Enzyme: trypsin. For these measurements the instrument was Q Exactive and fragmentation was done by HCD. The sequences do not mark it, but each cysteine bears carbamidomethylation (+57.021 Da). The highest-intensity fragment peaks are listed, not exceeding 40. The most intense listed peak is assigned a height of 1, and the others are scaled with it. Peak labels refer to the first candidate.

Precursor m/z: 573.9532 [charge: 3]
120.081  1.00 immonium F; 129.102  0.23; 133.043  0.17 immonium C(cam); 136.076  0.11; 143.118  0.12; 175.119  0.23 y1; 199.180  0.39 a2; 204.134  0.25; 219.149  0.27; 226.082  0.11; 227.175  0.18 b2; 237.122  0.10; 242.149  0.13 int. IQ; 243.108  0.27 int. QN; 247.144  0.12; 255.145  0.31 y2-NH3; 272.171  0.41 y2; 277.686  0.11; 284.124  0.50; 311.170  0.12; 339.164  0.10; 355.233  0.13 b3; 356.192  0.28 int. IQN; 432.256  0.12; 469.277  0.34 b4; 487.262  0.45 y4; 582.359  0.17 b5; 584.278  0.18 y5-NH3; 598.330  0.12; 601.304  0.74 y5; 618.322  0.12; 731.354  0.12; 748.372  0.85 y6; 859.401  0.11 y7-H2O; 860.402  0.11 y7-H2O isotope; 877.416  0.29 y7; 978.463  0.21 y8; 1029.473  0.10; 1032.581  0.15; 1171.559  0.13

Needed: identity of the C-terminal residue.
R (arginine).

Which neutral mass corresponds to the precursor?
1718.838 Da, i.e. (m/z − 1.00728) × 3.

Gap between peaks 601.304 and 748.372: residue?
The residue matching the gap of 147.068 is phenylalanine (F), residue mass 147.068.

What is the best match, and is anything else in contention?
IIQNICTEFNSQPR 0.99